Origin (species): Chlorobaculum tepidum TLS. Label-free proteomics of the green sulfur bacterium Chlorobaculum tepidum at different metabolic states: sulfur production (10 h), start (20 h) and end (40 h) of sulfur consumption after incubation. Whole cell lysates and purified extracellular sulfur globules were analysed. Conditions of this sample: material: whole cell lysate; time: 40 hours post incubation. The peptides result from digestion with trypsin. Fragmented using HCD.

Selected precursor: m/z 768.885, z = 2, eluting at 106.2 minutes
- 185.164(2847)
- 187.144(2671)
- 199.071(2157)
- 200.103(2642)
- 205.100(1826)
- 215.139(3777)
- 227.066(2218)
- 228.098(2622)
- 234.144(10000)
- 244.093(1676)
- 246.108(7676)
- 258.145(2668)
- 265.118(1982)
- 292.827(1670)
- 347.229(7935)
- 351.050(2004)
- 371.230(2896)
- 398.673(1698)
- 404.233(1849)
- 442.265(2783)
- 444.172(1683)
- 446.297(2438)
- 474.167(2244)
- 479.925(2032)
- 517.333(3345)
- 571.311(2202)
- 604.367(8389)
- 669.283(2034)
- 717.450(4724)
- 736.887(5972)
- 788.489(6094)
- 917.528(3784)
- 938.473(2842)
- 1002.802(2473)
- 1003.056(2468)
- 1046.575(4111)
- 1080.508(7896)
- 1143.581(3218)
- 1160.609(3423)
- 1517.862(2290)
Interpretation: SGTMNEEAISAVISK
P(correct): 0.99
Alternatives: none
Modified residues: none
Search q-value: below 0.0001
Protein's organism: Chlorobaculum tepidum
Stretches of unproven order: S1-T3, S14-K15
Peaks accounted for:
- 185.164(2847) = n/a
- 187.144(2671) = n/a
- 199.071(2157) = n/a
- 200.103(2642) = n/a
- 205.100(1826) = n/a
- 215.139(3777) = n/a
- 227.066(2218) = n/a
- 228.098(2622) = b3-H2O
- 234.144(10000) = y2
- 244.093(1676) = internal NE
- 246.108(7676) = b3
- 258.145(2668) = internal SAV
- 265.118(1982) = n/a
- 292.827(1670) = n/a
- 347.229(7935) = y3
- 351.050(2004) = n/a
- 371.230(2896) = internal ISAV
- 398.673(1698) = n/a
- 404.233(1849) = n/a
- 442.265(2783) = n/a
- 444.172(1683) = internal NEEA
- 446.297(2438) = y4
- 474.167(2244) = b5-NH3
- 479.925(2032) = n/a
- 517.333(3345) = y5
- 571.311(2202) = n/a
- 604.367(8389) = y6
- 669.283(2034) = n/a
- 717.450(4724) = y7
- 736.887(5972) = n/a
- 788.489(6094) = y8
- 917.528(3784) = y9
- 938.473(2842) = n/a
- 1002.802(2473) = n/a
- 1003.056(2468) = n/a
- 1046.575(4111) = y10
- 1080.508(7896) = n/a
- 1143.581(3218) = y11-NH3
- 1160.609(3423) = y11
- 1517.862(2290) = n/a